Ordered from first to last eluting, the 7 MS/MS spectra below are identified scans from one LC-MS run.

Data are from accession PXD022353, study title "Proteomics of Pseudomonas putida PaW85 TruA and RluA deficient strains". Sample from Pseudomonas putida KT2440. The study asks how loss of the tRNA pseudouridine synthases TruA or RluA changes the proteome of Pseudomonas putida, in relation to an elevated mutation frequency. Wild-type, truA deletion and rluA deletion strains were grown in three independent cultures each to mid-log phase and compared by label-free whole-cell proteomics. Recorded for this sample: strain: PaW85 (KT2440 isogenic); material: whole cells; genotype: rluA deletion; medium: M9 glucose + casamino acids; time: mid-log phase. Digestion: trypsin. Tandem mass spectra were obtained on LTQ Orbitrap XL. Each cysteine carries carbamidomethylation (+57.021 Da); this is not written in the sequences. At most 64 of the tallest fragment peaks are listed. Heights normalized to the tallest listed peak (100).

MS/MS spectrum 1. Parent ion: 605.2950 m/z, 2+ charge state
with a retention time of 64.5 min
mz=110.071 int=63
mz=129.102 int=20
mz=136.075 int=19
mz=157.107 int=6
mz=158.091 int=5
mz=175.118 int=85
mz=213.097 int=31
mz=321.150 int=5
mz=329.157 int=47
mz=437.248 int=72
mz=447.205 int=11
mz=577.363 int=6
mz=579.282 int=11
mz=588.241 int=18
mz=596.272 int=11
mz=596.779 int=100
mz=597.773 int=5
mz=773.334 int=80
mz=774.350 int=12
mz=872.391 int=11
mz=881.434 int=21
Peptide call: RGDLSEDVYR
Est. probability: 0.90
Modified residues: none
Chemical formula: C50H80N16O19
Error: -2.6 ppm
Share of listed intensity explained: 69%
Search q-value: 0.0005
Protein match: Lipase (PP_2083, Q88L52)
Peaks accounted for: 175.118 is y1; 437.248 is y3; 881.434 is y7; 329.157 is b3; 773.334 is b7; 157.107 is y1-H2O; 158.091 is y1-NH3; 321.150 is y2-NH3; 596.779 is parent-NH3++; 136.075 is Imm-Y

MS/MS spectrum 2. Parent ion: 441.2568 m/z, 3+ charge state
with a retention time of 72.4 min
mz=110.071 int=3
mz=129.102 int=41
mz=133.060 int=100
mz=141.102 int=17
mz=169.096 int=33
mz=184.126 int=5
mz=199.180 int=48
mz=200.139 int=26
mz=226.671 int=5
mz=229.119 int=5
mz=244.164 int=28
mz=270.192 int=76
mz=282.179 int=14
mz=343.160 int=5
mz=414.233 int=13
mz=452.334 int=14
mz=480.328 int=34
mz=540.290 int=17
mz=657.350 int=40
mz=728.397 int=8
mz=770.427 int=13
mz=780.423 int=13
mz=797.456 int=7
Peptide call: RIPINGEKPALN
Est. probability: 0.99
Modified residues: none
Chemical formula: C58H100N18O17
Error: -2.1 ppm
Share of listed intensity explained: 56%
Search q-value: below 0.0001
Protein match: Small heat shock protein IbpA (ibpA, Q88LF1)
Peaks accounted for: 133.060 is y1; 414.233 is y4; 728.397 is y7; 270.192 is b2; 184.126 is b3++; 480.328 is b4; 229.119 is y2-NH3; 452.334 is a4; 141.102 is int(PA-CO); 169.096 is int(PA); 282.179 is int(PAL)

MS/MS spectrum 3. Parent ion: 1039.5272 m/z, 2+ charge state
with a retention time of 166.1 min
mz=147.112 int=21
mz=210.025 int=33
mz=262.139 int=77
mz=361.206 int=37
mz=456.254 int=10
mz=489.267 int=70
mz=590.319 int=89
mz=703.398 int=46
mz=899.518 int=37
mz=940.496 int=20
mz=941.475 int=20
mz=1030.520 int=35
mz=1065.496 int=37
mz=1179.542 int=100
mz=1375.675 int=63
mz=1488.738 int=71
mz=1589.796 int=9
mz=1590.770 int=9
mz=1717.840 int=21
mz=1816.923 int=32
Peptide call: AIRDGEFFENPVLTGAVDK
Est. probability: 0.99
Modified residues: none
Chemical formula: C93H144N24O30
Error: -3.9 ppm
Share of listed intensity explained: 90%
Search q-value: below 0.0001
Protein match: 2,3-bisphosphoglycerate-independent phosphoglycerate mutase (gpmI, Q88CX4)
Peaks accounted for: 147.112 is y1; 262.139 is y2; 361.206 is y3; 489.267 is y5; 590.319 is y6; 703.398 is y7; 899.518 is y9; 456.254 is b4; 1065.496 is b9; 1179.542 is b10; 1375.675 is b12; 1488.738 is b13; 1589.796 is b14; 1717.840 is b16; 1816.923 is b17; 1030.520 is parent-H2O++

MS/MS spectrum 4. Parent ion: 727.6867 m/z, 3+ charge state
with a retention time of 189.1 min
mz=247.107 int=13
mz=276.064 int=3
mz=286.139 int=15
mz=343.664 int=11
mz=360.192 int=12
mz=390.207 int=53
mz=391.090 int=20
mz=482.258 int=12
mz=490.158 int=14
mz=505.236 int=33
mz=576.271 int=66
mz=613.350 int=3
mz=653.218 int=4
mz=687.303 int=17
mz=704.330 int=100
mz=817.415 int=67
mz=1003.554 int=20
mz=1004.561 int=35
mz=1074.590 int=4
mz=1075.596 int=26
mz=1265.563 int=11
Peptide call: LGDITLYVDCDVIQADGGTR
Est. probability: 0.90
Modified residues: only the fixed ones
Chemical formula: C92H149N25O34S
Error: -1.7 ppm
Share of listed intensity explained: 79%
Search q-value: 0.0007
Protein match: Ribonuclease PH (rph, Q88C89)
Peaks accounted for: 390.207 is y4; 505.236 is y5; 576.271 is y6; 704.330 is y7; 817.415 is y8; 286.139 is b3; 613.350 is b6; 1265.563 is b11; 687.303 is y7-NH3; 343.664 is y7-H2O++; 482.258 is b5-H2O; 276.064 is int(DC); 391.090 is int(DCD); 490.158 is int(VDCD)

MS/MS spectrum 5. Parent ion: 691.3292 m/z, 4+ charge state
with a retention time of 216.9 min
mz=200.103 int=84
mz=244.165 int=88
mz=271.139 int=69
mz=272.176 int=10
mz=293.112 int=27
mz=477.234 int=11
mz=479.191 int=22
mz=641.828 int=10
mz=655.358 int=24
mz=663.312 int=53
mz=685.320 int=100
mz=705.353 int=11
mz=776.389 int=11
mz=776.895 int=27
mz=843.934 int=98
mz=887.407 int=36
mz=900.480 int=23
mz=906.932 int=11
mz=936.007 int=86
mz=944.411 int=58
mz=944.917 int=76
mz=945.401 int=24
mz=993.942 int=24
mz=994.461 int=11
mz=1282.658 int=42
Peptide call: ALYEWIVDNDCTPHMLVNAEFPK
Est. probability: 0.90
Modified residues: only the fixed ones
Chemical formula: C125H184N30O37S2
Error: -0.1 ppm
Share of listed intensity explained: 41%
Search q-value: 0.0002
Protein match: ClpXP protease specificity-enhancing factor (sspB, Q88N91)
Peaks accounted for: 244.165 is y2; 705.353 is y6; 1282.658 is y11; 641.828 is y11++; 944.411 is y16++; 993.942 is y17++; 477.234 is b4; 663.312 is b5; 776.389 is b6; 900.480 is y8-NH3; 479.191 is int(YEW); 944.917 is y16++ M+1

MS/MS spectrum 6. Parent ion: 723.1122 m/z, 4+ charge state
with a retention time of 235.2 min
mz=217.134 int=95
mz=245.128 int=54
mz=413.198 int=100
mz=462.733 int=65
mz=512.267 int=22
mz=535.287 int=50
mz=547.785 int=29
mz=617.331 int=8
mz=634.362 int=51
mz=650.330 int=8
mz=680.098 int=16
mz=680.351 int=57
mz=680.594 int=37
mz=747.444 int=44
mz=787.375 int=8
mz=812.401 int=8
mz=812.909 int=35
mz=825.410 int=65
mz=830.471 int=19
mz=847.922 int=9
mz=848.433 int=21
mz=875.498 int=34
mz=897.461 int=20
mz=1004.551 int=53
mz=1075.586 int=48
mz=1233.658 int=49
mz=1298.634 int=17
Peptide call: GDPFINESHVVAFGWGTAEQLVEMKK
Est. probability: 0.90
Modified residues: none
Chemical formula: C131H197N33O39S
Error: +1.0 ppm
Share of listed intensity explained: 38%
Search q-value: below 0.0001
Protein match: Phosphoribosylaminoimidazole-succinocarboxamide synthase (purC, Q88NG9)
Peaks accounted for: 535.287 is y4; 634.362 is y5; 747.444 is y6; 875.498 is y7; 1004.551 is y8; 1075.586 is y9; 1233.658 is y11; 617.331 is y11++; 812.401 is y14++; 847.922 is y15++; 897.461 is y16++; 680.098 is y24++++

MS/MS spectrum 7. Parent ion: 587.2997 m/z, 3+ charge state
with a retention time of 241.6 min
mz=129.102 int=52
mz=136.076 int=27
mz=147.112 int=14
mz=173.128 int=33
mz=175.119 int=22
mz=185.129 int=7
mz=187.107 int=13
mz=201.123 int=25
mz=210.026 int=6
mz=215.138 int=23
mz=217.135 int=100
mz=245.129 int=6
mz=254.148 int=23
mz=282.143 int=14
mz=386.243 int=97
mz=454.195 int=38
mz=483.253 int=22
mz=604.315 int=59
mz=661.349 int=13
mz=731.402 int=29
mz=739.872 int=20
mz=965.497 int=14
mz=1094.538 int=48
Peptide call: [Gln->pyro-Glu]-QGLGDVIEAYEEVAKR
Est. probability: 0.90
Modified residues: cyclisation to pyroglutamate on the N-terminus
Chemical formula: C77H122N20O27
Error: -0.9 ppm
Share of listed intensity explained: 45%
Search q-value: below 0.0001
Protein match: Phosphoribosylaminoimidazole-succinocarboxamide synthase (purC, Q88NG9)
Peaks accounted for: 175.119 is y1; 731.402 is y6; 965.497 is y8; 483.253 is y8++; 1094.538 is y9; 604.315 is y10++; 739.872 is y13++; 282.143 is b3; 454.195 is b5; 254.148 is a3; 136.076 is Imm-Y